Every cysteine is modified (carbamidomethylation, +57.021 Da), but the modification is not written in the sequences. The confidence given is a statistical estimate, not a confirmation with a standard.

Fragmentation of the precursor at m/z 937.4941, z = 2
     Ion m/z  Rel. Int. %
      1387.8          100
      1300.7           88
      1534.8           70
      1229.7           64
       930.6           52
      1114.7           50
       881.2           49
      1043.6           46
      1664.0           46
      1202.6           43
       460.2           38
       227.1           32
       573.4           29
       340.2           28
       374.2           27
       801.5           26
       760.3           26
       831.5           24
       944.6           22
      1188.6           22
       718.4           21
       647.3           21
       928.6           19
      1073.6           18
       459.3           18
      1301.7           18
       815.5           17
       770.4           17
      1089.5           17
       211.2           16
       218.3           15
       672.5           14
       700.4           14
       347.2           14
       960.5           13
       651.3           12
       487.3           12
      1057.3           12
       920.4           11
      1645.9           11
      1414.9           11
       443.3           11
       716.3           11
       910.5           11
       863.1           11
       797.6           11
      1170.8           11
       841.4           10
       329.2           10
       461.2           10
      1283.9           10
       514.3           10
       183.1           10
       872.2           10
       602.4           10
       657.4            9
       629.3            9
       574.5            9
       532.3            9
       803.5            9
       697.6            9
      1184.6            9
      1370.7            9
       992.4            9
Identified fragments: y13 1387.8 | y12 1300.7 | y14 1534.8 | y11 1229.7 | y8 930.6 | y10 1114.7 | y16^2 881.2 | y9 1043.6 | y15 1664.0 | b11 1202.6 | y4 460.2 | y5 573.4 | b3 340.2 | y7 801.5 | b7 760.3 | b8 831.5 | b9 944.6 | precursor-H2O^2 928.6 | b10 1073.6 | a4 459.3 | b12 1301.7 | b2 211.2 | y2 218.3 | y6 672.5 | y3 347.2 | b4 487.3 | y15-H2O 1645.9 | y4-NH3 443.3 | y3-H2O 329.2 | y4 M+1 461.2 | a2 183.1 | y5 M+1 574.5 | a8 803.5 | b11-H2O 1184.6 | y13-NH3 1370.7
Ranking:
1. LPEFSADAIEEVILEAK: 0.99
Elemental formula: C85H136N18O29; Error: +0.8 ppm; Share of listed intensity explained: 72%; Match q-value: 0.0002; Measured neutral mass: 1872.974 Da

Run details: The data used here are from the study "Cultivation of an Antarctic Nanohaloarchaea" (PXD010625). Conditions of this sample: run type: fraction series; organism: Candidatus Nanohaloarchaeum antarcticus with Halorubrum lacusprofundi (enrichment co-culture); material: cells (whole cell protein extract); extract: SDS-PAGE gel slice, in-gel trypsin digest; fraction: gel slice 95-175 kDa. Protease used: trypsin. The mass spectrometer used for acquisition was Orbitrap Fusion Lumos. MS2 resolution: low (0.5 m/z tolerance).